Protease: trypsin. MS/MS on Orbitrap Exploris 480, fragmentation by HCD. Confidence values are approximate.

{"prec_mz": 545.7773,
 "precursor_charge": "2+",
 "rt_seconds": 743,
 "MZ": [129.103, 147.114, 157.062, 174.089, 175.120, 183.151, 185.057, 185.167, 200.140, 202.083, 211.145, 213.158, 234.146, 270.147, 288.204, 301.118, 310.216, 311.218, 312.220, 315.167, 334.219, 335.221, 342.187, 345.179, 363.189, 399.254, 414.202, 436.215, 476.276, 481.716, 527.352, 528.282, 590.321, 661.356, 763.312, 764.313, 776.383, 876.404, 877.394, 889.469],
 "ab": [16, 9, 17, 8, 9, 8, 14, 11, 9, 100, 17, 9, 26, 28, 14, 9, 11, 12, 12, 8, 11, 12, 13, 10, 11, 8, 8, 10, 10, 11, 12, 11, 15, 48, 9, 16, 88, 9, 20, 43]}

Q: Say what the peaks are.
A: {"y1-H2O+": 129.103, "y1+": 147.114, "a2+": 174.089, "b2-NH3+": 185.057, "b2+": 202.083, "y2+": 234.146, "internal-DAN": 301.118, "b3+": 315.167, "y3-H2O+": 345.179, "y3+": 363.189, "internal-NIDA": 414.202, "y4+": 476.276, "y5+": 590.321, "y6+": 661.356, "y7+": 776.383, "y8+": 889.469}

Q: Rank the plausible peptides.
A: SNIDANLESK
Conf.: 0.99

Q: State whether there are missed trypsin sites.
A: It has none.

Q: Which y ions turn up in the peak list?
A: y1, y2, y3, y4, y5, y6, y7 and y8.

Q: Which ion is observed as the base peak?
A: The signal at m/z 202.083 is annotated b2+: the first 2 residues (SN), charge 1+.